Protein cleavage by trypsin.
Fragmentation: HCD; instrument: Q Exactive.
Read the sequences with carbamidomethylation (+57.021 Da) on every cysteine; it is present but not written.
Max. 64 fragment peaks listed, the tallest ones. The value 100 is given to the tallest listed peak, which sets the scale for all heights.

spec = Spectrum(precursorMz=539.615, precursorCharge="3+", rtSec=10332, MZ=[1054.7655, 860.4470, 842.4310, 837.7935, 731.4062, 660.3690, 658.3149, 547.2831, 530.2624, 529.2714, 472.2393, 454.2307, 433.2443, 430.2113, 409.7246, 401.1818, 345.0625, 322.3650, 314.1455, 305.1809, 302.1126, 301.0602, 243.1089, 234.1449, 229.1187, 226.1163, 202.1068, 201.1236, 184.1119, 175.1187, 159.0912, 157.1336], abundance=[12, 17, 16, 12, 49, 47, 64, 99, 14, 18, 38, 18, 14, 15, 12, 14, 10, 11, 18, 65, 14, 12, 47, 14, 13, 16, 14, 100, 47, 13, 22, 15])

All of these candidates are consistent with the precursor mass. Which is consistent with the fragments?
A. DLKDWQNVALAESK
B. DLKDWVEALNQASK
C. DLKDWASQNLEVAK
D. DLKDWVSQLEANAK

DLKDWVEALNQASK, listed as B. The b and y ion matches total 4 for A, 10 for B, 3 for C and 4 for D.

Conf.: 99%
Annotated peaks: y2 = 234.1449, y3 = 305.1809, y4 = 433.2443, y5 = 547.2831, y6 = 660.3690, y7 = 731.4062, y8 = 860.4470, b2 = 229.1187, b4 = 472.2393, b5 = 658.3149, y5-H2O = 529.2714, y5-NH3 = 530.2624, y8-H2O = 842.4310, b4-H2O = 454.2307, a2 = 201.1236, internal-NQ = 243.1089, internal-DW = 302.1126, internal-NQA = 314.1455, internal-DWV = 401.1818, internal-KDW = 430.2113, imm(W) = 159.0912